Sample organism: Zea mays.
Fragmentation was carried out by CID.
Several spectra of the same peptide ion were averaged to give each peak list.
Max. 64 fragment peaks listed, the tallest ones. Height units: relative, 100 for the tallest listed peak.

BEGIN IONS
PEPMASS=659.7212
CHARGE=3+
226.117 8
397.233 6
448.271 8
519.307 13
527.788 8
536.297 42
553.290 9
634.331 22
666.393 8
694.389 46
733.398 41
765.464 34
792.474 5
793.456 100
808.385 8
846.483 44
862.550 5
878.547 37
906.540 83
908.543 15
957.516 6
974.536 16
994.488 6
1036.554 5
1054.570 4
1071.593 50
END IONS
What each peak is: 448.27 y4, 519.31 y5 +A, 634.33 y6 +D, 733.40 y7 +V, 846.48 y8 +L, 974.54 y9 +Q, 1071.59 y10 +P, 536.30 y10^2, 694.39 b7, 793.46 b8 +V, 397.23 b8^2, 906.54 b9 +L, 957.52 y9-NH3, 1054.57 y10-NH3, 527.79 y10-NH3^2, 666.39 a7, 765.46 a8, 878.55 a9, 226.12 int(PQ), 553.29 int(PQLVD)
Possible sequences:
  ANLRPAAVLPQLVDASTLK (firm)
Calculated monoisotopic mass: 1976.1419 Da; Cleavages seen: 9 of 18; Residues the ladder does not order: A1-A7, S16-K19